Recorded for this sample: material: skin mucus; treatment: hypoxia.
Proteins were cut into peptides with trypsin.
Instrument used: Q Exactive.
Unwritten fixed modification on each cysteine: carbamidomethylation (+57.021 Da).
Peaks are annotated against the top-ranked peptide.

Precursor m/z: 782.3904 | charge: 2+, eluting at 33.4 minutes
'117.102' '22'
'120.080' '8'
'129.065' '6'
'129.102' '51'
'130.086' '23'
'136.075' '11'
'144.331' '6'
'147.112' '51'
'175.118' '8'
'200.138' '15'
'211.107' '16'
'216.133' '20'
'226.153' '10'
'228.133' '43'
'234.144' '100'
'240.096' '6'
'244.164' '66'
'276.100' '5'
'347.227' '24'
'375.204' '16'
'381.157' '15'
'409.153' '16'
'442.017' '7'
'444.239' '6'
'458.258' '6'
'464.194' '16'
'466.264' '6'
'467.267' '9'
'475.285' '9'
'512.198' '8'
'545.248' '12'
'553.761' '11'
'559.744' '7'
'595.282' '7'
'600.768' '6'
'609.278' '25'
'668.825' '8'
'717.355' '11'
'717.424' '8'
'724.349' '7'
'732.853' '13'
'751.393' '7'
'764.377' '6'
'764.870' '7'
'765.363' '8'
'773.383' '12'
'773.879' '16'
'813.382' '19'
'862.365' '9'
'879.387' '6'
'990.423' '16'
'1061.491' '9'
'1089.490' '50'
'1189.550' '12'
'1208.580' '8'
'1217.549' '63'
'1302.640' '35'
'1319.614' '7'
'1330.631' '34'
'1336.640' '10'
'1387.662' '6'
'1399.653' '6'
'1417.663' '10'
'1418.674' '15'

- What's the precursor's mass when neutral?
  The m/z less the proton mass (1.00728), all multiplied by 2, is 1562.766 Da.

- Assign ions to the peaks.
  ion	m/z
y1 +K	147.112
y2 +S	234.144
y3 +I	347.227
y4 +Q	475.285
y6 +FE	751.393
y10	1208.580
y11 +Q	1336.640
y11^2	668.825
y12^2 +Q	732.853
b2 +VQ	228.133
b7	813.382
b9 +FE	1089.490
b9^2	545.248
b10 +Q	1217.549
b10^2	609.278
b11 +I	1330.631
b12 +S	1417.663
y1-H2O	129.102
y1-NH3	130.086
y2-H2O	216.133
y4-NH3	458.258
y11-NH3	1319.614
b2-NH3	211.107
b10-NH3^2	600.768
b12-H2O	1399.653
a2	200.138
a9	1061.491
a10	1189.550
a11	1302.640
parent-H2O^2	773.383
parent-NH3^2	773.879
F immonium	120.080
b12 M+1	1418.674

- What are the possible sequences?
  1. VQQGERDFEQISK - secure